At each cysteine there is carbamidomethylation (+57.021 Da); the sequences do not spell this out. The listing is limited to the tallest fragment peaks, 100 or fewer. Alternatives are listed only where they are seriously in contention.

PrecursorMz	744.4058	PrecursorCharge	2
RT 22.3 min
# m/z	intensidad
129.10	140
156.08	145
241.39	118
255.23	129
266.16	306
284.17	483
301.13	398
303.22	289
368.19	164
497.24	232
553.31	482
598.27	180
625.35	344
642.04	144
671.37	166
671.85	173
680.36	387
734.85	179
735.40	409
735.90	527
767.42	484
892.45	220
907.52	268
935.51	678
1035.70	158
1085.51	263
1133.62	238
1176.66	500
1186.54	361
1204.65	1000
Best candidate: RGAPAAATAPAPTAHK (prob. 90%)
PTMs: none
Chemical formula: C64H106N22O19
Calculated mass: 1486.8005 Da
Precursor error: -2.3 ppm
Matched intensity: 58%
Taxon: Homo sapiens
Measured neutral mass: 1486.797 Da
Order taken from the database: R1-A9, P10-A11, P12-T13, H15-K16
Fragment matches: y2 at 284.17, y5 at 553.31, b9 at 767.42, b11 at 935.51, b13 at 1133.62, b14 at 1204.65, y1-H2O at 129.10, y2-H2O at 266.16, a11 at 907.52, a14 at 1176.66, parent-H2O++ at 735.40, parent-NH3++ at 735.90

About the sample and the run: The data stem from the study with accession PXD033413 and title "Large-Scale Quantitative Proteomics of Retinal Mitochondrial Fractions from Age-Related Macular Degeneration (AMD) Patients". Derived from Homo sapiens. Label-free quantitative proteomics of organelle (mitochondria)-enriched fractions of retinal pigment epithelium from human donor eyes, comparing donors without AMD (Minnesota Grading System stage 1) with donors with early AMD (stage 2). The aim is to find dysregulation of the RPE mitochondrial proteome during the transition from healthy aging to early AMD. The sample: material: retinal pigment epithelium, organelle-enriched fraction; clinical group: no AMD (Minnesota Grading System stage 1). Proteins were proteolysed with trypsin. Instrument of acquisition: Orbitrap Fusion Lumos.